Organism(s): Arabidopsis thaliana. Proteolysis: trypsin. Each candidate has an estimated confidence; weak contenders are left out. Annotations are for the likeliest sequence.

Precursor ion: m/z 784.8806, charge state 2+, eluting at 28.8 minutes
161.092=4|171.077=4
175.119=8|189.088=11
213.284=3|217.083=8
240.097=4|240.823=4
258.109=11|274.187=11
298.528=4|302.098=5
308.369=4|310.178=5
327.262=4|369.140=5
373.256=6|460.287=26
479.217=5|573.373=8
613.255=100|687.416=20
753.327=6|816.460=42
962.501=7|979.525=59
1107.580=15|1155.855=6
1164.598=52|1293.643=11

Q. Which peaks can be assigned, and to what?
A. 979.525 -> y8+, 1164.598 -> y10+, 816.460 -> y7+, 460.287 -> y4+, 687.416 -> y6+, 1107.580 -> y9+, 189.088 -> b2+, 274.187 -> y2+, 1293.643 -> y11+, 258.109 -> b3-H2O+, 573.373 -> y5+, 175.119 -> y1+, 217.083 -> internal SE, 962.501 -> y8-NH3+, 373.256 -> y3+, 171.077 -> b2-H2O+, 161.092 -> a2+

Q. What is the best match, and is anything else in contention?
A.
1. TSSEGQYENISVVR, 0.99

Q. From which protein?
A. tRNA (guanine-N(7)-)-methyltransferase (At5g24840, Q8GXB7), residues 113 to 126 (not unique: other genes encoding it, 2).

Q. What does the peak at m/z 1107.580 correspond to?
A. For m/z 1107.580, the assignment is y9+: the last 9 residues (QYENISVVR), charge 1+.

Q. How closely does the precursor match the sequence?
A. Using the theoretical m/z of 784.8812, one obtains an error of -0.7 ppm.

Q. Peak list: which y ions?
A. y1, y2, y3, y4, y5, y6, y7, y8, y9, y10 and y11.